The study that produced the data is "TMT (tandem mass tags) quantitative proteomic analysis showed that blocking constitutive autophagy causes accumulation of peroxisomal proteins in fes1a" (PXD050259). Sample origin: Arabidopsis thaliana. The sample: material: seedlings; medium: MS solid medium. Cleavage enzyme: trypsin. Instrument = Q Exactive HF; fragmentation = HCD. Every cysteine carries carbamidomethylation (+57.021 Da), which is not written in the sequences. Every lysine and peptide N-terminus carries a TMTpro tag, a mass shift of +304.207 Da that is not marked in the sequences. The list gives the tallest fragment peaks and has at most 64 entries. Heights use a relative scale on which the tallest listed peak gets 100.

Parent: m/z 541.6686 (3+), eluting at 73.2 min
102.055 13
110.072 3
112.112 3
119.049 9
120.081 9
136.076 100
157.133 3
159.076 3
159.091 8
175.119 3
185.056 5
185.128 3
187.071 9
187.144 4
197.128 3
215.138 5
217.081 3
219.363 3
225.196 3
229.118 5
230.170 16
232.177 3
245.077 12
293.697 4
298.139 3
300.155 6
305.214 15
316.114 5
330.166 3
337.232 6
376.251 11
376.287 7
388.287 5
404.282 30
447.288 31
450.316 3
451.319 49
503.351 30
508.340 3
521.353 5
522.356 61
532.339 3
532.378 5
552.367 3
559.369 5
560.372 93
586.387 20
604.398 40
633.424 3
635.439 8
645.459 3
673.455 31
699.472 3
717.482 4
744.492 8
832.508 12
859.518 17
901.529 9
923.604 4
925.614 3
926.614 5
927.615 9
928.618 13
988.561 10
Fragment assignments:
mz,ion
451.32,y1
522.36,y2
635.44,y3
376.25,b1
447.29,b2
560.37,b3
673.46,b4
744.49,b5
859.52,b6
988.56,b7
532.38,a3
645.46,a4
300.16,int IAD
316.11,int ADE
102.06,immonium E
305.21,tag ion
Match: AALIADEIAK (near certain, 99%)
Theoretical neutral mass: 1621.9900 Da
Matched intensity: 45%
Bonds covered: 9 of 9
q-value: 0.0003
Residues the ladder does not order: none